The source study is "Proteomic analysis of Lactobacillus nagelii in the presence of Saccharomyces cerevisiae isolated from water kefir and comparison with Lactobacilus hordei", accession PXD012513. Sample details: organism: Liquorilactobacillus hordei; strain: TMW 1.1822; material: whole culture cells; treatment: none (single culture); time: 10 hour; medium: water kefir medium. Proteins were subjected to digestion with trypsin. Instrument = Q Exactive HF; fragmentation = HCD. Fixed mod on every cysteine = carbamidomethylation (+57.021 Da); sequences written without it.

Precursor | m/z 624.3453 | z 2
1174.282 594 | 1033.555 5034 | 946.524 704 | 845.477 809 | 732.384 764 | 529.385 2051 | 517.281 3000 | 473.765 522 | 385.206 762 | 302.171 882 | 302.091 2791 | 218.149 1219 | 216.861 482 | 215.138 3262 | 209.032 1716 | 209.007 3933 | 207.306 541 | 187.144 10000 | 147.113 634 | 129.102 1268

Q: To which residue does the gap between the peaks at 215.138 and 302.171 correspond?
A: Gap 87.033: serine (S), residue mass 87.032.

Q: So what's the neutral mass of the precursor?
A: From (m/z − 1.00728) × 2 we get 1246.676 Da.

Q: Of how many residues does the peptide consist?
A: 11 residues long.

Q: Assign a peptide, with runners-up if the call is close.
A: {"TLSTLEKQEAK": "99%"}

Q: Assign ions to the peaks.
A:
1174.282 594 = ? | 1033.555 5034 = y9 | 946.524 704 = y8 | 845.477 809 = y7 | 732.384 764 = y6 | 529.385 2051 = ? | 517.281 3000 = y9 2+ | 473.765 522 = y8 2+ | 385.206 762 = b4-H2O | 302.171 882 = b3 | 302.091 2791 = ? | 218.149 1219 = y2 | 216.861 482 = ? | 215.138 3262 = b2 | 209.032 1716 = ? | 209.007 3933 = ? | 207.306 541 = ? | 187.144 10000 = a2 | 147.113 634 = y1 | 129.102 1268 = y1-H2O